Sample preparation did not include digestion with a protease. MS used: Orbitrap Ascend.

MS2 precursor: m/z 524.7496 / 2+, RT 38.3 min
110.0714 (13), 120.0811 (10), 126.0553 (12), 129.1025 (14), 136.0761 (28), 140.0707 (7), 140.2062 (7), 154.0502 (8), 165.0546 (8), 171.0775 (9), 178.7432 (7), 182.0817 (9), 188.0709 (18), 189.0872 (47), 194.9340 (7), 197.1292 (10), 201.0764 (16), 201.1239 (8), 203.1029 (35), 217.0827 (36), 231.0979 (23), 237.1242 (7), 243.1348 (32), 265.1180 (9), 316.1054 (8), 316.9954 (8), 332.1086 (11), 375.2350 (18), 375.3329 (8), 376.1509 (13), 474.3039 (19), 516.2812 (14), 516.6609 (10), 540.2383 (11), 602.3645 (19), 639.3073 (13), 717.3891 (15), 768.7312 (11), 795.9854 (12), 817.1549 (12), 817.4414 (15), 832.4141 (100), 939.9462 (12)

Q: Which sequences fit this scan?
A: SEDDQVSRL
Confidence: near certain
Next best: nothing close

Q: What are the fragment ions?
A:
189.09  a2
217.08  b2
332.11  b3
375.24  y3
474.30  y4
602.36  y5
717.39  y6
832.41  y7

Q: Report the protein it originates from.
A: UDP-glucose 6-dehydrogenase (UGDH, O60701), residues 386 to 394.